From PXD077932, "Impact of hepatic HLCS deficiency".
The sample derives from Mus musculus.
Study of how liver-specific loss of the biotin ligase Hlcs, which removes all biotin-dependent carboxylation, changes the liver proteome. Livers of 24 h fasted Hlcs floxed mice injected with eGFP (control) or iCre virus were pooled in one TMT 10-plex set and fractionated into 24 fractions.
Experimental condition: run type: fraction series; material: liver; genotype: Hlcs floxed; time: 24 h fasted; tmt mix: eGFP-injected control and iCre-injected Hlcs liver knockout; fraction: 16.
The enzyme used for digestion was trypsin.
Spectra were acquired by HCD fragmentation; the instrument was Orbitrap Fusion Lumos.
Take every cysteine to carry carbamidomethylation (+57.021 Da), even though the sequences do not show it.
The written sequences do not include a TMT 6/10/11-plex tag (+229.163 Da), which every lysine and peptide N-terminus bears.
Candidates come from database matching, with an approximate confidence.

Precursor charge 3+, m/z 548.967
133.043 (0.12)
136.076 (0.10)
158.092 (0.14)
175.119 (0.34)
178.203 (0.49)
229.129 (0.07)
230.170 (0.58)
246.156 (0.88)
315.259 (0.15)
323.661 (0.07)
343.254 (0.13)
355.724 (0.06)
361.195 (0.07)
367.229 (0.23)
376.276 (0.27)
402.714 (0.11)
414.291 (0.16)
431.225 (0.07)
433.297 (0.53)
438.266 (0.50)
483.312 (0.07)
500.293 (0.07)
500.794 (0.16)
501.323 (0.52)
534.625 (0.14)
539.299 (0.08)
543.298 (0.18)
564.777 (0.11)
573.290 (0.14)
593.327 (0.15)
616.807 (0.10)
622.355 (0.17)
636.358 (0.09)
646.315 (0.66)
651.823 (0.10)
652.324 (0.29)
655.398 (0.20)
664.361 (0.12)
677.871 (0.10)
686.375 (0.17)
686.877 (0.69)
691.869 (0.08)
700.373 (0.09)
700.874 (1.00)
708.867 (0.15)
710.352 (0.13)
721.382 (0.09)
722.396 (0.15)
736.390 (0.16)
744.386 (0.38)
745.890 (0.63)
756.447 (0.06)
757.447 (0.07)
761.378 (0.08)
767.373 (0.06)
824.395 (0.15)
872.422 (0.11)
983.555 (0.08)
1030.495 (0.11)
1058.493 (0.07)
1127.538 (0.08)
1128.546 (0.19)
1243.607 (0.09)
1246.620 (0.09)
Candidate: LASPGTSRPSSEAR 0.99
Calculated mass: 1643.8794 Da
Bond coverage: 8 of 13
Protein: Thioredoxin reductase 3 (Txnrd3, Q99MD6)
Taxon: Mus musculus
Observed mass: 1643.879 Da
Interpreted peaks: {"158.092": "y1-NH3", "175.119": "y1", "229.129": "y2-NH3", "230.170": "whole tag", "246.156": "y2", "315.259": "a1", "323.661": "y6^2", "343.254": "b1", "414.291": "b2", "483.312": "b3-H2O", "500.293": "b8^2", "501.323": "b3", "646.315": "y6", "651.823": "y13^2", "655.398": "b5", "700.373": "b12^2", "756.447": "b6", "872.422": "y8-NH3", "1030.495": "y10-NH3", "1127.538": "y11-NH3"}